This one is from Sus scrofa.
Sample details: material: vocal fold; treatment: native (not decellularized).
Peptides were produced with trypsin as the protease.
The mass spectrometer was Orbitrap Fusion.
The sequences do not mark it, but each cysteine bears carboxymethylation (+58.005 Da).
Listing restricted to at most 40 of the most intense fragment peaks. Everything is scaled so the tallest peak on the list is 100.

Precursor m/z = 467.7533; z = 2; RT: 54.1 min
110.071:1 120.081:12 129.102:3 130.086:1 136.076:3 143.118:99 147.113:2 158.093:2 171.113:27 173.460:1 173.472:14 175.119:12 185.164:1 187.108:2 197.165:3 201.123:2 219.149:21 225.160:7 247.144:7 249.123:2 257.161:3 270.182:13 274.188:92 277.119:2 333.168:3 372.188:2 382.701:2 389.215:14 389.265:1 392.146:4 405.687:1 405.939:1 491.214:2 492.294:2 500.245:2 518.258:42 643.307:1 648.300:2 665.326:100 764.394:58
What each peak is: immonium F (120.081), a2 (143.118), y1-NH3 (158.093), b2 (171.113), y1 (175.119), internal VF-CO (219.149), internal VF (247.144), internal FE-CO (249.123), y2-NH3 (257.161), b3 (270.182), y2 (274.188), internal FE (277.119), y5(2+) (333.168), y3-NH3 (372.188), y6(2+) (382.701), y3 (389.215), internal FED (392.146), internal VFED (491.214), y4-H2O (500.245), y4 (518.258), b6-H2O (643.307), y5-NH3 (648.300), y5 (665.326), y6 (764.394)
Rank 1: GIVFEDVR
Match confidence: very strong
Mods: none
Theoretical neutral mass: 933.4920 Da
Mass error: +0.1 ppm
Bonds covered: 6 of 7
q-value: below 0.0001